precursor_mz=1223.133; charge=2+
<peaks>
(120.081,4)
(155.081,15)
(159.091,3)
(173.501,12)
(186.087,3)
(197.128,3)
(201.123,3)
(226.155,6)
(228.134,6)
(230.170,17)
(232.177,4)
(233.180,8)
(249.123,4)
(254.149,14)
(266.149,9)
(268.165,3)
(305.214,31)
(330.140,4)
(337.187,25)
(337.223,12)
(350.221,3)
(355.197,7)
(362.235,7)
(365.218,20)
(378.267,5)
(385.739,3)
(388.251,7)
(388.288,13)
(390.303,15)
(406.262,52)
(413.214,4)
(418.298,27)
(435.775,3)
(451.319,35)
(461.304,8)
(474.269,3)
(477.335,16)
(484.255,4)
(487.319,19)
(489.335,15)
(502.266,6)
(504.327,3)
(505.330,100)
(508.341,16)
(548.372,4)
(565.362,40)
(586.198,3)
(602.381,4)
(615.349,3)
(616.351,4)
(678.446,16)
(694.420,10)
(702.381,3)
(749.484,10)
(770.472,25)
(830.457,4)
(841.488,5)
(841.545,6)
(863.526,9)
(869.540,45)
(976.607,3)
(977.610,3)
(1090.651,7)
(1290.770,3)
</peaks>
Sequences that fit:
#1 [+304.2071]-IAPEDEDTVGSWFWGK[+304.2071] [90%]
Chemical formula: C101[13C]14H167N21[15N]4O33
Calculated mass: 2444.2509 Da
Intensity explained: 21%
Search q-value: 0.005
Protein match: G-protein coupled receptor-associated sorting protein 1 (Gprasp1, Q920R4)
Residues: 800-815
Organism: Rattus norvegicus
Observed mass: 2444.251 Da
Residues whose order the peaks leave open: P3-D5, E6-W12
Peaks accounted for: 120.081: Imm-F, 159.091: Imm-W, 305.214: tag ion, 390.303: a1, 418.298: b1, 451.319: y1, 489.335: b2, 508.341: y2, 694.420: y3, 830.457: b5, 841.488: y4

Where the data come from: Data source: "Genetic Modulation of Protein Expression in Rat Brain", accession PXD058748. The sample material stems from Rattus norvegicus. Sample conditions: material: whole brain. For digestion, trypsin was used. Instrument: Orbitrap Fusion; fragmentation: HCD.